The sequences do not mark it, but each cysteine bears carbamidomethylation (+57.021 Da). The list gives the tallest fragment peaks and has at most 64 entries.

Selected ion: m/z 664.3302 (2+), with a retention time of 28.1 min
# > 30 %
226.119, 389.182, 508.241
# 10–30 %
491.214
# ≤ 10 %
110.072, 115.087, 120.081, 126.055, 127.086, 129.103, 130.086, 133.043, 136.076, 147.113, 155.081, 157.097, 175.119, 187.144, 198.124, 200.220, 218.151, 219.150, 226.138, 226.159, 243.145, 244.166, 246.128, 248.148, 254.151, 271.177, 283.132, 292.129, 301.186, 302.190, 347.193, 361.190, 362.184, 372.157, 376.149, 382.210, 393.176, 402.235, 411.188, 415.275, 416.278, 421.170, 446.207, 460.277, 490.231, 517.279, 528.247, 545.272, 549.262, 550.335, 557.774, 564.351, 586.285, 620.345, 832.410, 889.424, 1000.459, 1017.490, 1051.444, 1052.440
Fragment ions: y1 +K 147.113, y2 +A 218.151, y3 +E 347.193, y4 +L 460.277, y7 +NEE 832.410, y8 +G 889.424, y9 +Q 1017.490, y10 2+ +P 557.774, y11 2+ +G 586.285, b2 +VG 157.097, y1-NH3 130.086, y9-NH3 1000.459, y10-NH3 2+ 549.262, a2 129.103
Top hit: VGGPQGNEELEAK
Probability correct: 0.90
Mods: none
Elemental formula: C55H90N16O22
Bonds covered: 9 of 12
Source protein: phosphoserine transaminase (GEV33_011539, A0A8J6L500)
Location: 305-317
Organism: Tenebrio molitor
Neutral mass: 1326.646 Da
Order not fixed by the main ion series: V1-G2, N7-E9

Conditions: This one is from Tenebrio molitor. Sample details: material: ovary; time: 1 days post-eclosion. The protease used was trypsin. Tandem mass spectra were obtained on Q Exactive HF by means of HCD fragmentation.